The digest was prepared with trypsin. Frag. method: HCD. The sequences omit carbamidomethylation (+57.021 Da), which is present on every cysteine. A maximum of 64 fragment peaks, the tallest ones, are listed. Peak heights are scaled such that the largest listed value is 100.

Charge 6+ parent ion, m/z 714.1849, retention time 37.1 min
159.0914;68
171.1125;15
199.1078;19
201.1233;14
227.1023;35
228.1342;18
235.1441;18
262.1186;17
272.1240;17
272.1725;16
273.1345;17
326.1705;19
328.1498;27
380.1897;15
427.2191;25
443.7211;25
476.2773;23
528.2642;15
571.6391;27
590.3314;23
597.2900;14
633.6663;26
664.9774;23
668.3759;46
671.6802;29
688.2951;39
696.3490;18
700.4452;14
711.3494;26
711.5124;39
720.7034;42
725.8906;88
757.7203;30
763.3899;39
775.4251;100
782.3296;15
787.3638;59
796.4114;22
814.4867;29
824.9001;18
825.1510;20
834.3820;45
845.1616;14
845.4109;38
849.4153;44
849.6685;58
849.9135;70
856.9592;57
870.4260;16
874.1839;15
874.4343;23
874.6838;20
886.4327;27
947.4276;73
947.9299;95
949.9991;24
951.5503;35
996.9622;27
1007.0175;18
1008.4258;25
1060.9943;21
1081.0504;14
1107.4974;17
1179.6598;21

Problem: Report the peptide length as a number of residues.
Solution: Its length is 37 residues.

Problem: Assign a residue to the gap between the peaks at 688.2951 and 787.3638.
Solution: Subtraction gives 99.0687, which matches the residue mass of valine (V) (99.0684).

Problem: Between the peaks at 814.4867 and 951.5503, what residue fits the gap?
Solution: The gap amounts to 137.0636; the matching residue is histidine (H) at residue mass 137.0589.

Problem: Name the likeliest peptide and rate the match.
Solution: TPEVTCVVVDVSHEDPEVQFNWYVDGVEVHNAKTKPR, probability 99%

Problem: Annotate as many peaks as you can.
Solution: 775.4251 -> y14(2+), 947.9299 -> b17(2+) isotope, 725.8906 -> y13(2+), 947.4276 -> b17(2+), 159.0914 -> imm(W), 787.3638 -> b7, 856.9592 -> y15(2+), 668.3759 -> y12(2+), 834.3820 -> b15(2+), 720.7034 -> y18(3+), 711.5124 -> prec-NH3(6+) isotope, 763.3899 -> y19(3+), 688.2951 -> b6, 951.5503 -> y8, 227.1023 -> internal-PE, 671.6802 -> y17(3+), 814.4867 -> y7, 571.6391 -> y15(3+), 886.4327 -> b8, 328.1498 -> b3, 996.9622 -> b18(2+), 633.6663 -> y16(3+), 711.3494 -> prec-NH3(6+), 427.2191 -> b4, 949.9991 -> y16(2+), 590.3314 -> y10(2+), 476.2773 -> y8(2+), 796.4114 -> y20(3+), 1060.9943 -> b19(2+), 1179.6598 -> y10, 326.1705 -> internal-PEV, 199.1078 -> b2, 228.1342 -> internal-VQ, 1007.0175 -> y17(2+), 262.1186 -> internal-FN, 272.1240 -> internal-VDG, 272.1725 -> y2, 171.1125 -> a2, 528.2642 -> b5, 700.4452 -> y6, 201.1233 -> internal-VT

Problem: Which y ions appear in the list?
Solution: y2, y6, y7, y8, y10, y12, y13, y14, y15, y16, y17, y18, y19 and y20.

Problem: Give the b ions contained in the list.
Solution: b2, b3, b4, b5, b6, b7, b8, b15, b17, b18 and b19.

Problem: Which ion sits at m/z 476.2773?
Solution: m/z 476.2773: y8(2+), the last 8 residues (HNAKTKPR), charge 2+.

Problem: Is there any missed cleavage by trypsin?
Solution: The chain stayed uncut after K33, which makes 1.